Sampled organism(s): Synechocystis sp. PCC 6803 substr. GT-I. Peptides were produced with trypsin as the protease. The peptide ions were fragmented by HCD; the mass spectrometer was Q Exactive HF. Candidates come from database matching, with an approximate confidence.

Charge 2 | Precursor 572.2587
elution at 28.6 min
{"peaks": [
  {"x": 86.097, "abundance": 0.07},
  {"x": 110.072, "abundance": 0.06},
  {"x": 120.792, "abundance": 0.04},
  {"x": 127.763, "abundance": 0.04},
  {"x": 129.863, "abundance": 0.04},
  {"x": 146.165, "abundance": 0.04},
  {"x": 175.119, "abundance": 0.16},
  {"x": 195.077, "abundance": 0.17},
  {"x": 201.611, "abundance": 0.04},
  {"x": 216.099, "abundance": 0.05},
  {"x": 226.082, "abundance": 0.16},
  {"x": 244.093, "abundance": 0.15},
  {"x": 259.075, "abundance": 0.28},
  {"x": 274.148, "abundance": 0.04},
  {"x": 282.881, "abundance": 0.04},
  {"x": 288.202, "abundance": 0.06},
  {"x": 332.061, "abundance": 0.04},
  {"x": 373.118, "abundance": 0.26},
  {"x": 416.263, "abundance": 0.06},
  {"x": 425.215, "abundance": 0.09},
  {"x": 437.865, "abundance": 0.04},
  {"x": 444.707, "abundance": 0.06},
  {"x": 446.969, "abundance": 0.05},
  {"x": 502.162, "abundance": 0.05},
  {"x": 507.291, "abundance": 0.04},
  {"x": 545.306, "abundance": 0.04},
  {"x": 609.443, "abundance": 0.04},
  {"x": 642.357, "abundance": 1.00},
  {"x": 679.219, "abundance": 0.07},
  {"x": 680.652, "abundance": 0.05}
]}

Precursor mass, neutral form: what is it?
It comes to 1142.503 Da, via (m/z − 1.00728) × 2.

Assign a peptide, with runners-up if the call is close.
(-17.03)-QM(+15.99)NEPEQIR, 0.99

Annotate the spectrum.
y5	642.357
b2	259.075
b3	373.118
b2-CH4SO	195.077
y1	175.119
internal-NE-H2O	226.082
internal-NE	244.093
imm. L/I	86.097
y3	416.263
y2	288.202
internal-NE-CO	216.099
b4	502.162
y4	545.306

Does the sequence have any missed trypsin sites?
It has none.